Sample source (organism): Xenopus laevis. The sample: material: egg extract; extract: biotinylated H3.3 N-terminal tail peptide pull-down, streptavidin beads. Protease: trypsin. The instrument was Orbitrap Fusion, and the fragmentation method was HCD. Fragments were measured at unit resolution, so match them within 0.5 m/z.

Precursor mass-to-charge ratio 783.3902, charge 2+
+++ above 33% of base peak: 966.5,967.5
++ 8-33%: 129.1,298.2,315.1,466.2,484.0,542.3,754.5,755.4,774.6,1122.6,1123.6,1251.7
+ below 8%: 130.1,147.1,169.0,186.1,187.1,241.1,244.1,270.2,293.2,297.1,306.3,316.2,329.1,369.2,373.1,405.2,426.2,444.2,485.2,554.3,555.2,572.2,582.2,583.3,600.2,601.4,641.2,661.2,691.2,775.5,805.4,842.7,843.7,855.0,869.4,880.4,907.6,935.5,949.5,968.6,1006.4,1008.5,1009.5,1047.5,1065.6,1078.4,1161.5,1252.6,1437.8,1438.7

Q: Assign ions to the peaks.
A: 306.3 y2 +MR; 405.2 y3 +V; 542.3 y4 +H; 754.5 y6 +LV; 869.4 y7 +D; 966.5 y8 +P; 484.0 y8^2+; 1065.6 y9 +V; 1122.6 y10 +G; 1251.7 y11 +E; 1437.8 y13 +GE; 186.1 b2 +QG; 315.1 b3 +E; 444.2 b4 +E; 600.2 b6 +GV; 1161.5 b11; 949.5 y8-17; 1047.5 y9-18; 169.0 b2-17; 297.1 b3-18; 298.2 b3-17; 426.2 b4-18; 582.2 b6-18; 583.3 b6-17; 1006.4 b10-18; 572.2 a6; 774.6 parent-18^2+; 755.4 y6 isotope; 967.5 y8 isotope; 1123.6 y10 isotope; 1252.6 y11 isotope

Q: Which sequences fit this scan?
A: QGEEGVPDLVHVMR 0.99

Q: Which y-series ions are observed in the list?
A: y2, y3, y4, y6, y7, y8, y9, y10, y11 and y13.